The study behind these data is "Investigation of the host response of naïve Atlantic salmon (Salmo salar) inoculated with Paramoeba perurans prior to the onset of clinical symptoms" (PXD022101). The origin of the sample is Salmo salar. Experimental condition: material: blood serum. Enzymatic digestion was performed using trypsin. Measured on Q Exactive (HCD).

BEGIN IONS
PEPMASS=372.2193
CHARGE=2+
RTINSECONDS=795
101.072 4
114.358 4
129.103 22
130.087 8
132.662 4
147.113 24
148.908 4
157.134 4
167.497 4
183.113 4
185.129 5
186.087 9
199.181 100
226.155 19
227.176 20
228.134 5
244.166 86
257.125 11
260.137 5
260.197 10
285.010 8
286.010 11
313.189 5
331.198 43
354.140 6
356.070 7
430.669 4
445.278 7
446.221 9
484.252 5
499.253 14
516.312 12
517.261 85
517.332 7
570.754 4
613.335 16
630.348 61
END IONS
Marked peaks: y1 +K = 147.113 | y2 +P = 244.166 | y3 +S = 331.198 | y4 +D = 446.221 | y5 +A = 517.261 | y6 +L = 630.348 | b2 +LL = 227.176 | y1-H2O = 129.103 | y1-NH3 = 130.087 | y2-H2O = 226.155 | y3-H2O = 313.189 | y5-H2O = 499.253 | a2 = 199.181 | internal LA-CO = 157.134 | internal LA = 185.129
Sequence: LLADSPK
Confidence in the match: near certain, 99%
Mods: none | Calculated mass: 742.4225 Da | Error: +2.1 ppm | Intensity explained: 77% | Bond coverage: 6 of 6 | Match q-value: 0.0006